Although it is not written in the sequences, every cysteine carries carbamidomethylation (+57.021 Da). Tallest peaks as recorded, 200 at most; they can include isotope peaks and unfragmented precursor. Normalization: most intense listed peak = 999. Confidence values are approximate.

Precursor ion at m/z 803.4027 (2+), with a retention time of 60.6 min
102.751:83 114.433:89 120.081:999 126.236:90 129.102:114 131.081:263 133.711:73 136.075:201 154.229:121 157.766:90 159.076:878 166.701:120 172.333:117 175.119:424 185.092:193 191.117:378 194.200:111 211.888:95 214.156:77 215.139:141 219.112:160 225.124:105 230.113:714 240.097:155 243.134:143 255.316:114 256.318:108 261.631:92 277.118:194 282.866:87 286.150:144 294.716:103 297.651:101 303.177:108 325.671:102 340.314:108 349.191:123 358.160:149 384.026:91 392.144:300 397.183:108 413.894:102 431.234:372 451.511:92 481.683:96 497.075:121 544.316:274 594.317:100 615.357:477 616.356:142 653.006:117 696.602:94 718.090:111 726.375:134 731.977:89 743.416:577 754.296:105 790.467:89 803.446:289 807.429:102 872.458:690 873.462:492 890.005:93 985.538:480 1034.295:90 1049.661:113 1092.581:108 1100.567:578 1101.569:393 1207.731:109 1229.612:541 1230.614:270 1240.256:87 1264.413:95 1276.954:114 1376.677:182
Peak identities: 175.12 y(1), 303.18 y(2), 431.23 y(3), 544.32 y(4), 615.36 y(5), 743.42 y(6), 872.46 y(7), 985.54 y(8), 1100.57 y(9), 1229.61 y(10), 1376.68 y(11), 159.08 b(2), 230.11 b(3), 286.15 y(2)-NH3, 131.08 a(2), 191.12 int. AF-CO, 215.14 int. LE-CO, 219.11 int. AF, 225.12 int. LE-H2O, 243.13 int. LE, 277.12 int. FE, 358.16 int. EDL, 392.14 int. FED, 120.08 imm(F), 616.36 y(5) M+1, 873.46 y(7) M+1, 1101.57 y(9) M+1, 1230.61 y(10) M+1
Candidate: SAAFEDLEQALQQR 99%
Modifications: none
Formula: C68H108N20O25
Calculated monoisotopic mass: 1604.7794 Da
Precursor mass error: +7.1 ppm
Intensity explained: 67%
Protein's organism: Homo sapiens
Neutral mass: 1604.791 Da
Residues the ladder does not order: S1-A2

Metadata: Species: Homo sapiens. Precursors were fragmented using HCD.